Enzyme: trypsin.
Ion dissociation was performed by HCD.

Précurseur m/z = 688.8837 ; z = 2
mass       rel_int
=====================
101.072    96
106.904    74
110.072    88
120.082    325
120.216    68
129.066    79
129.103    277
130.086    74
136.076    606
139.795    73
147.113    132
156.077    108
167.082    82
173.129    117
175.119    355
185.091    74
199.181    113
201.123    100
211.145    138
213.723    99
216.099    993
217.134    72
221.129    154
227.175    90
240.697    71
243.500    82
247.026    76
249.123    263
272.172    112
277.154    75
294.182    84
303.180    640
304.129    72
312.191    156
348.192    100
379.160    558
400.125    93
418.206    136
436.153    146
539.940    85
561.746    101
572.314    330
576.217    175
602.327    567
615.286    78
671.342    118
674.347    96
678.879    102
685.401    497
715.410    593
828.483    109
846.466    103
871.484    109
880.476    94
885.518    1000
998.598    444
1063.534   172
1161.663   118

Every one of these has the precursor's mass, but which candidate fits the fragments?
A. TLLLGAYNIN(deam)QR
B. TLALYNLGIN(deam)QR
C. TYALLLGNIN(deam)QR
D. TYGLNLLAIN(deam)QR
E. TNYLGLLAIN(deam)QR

Pick E, TNYLGLLAIN(deam)QR. The b and y ion matches total 4 for A, 4 for B, 4 for C, 7 for D and 12 for E.

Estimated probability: 95%
Fragment assignments: 101.072 imm. Q; 136.076 imm. Y; 175.119 y1; 199.181 int. LL-CO; 216.099 b2; 227.175 int. LL; 277.154 int. YL; 303.180 y2; 379.160 b3; 418.206 y3; 602.327 y5; 715.410 y6; 828.483 y7; 846.466 b8; 885.518 y8; 998.598 y9; 1161.663 y10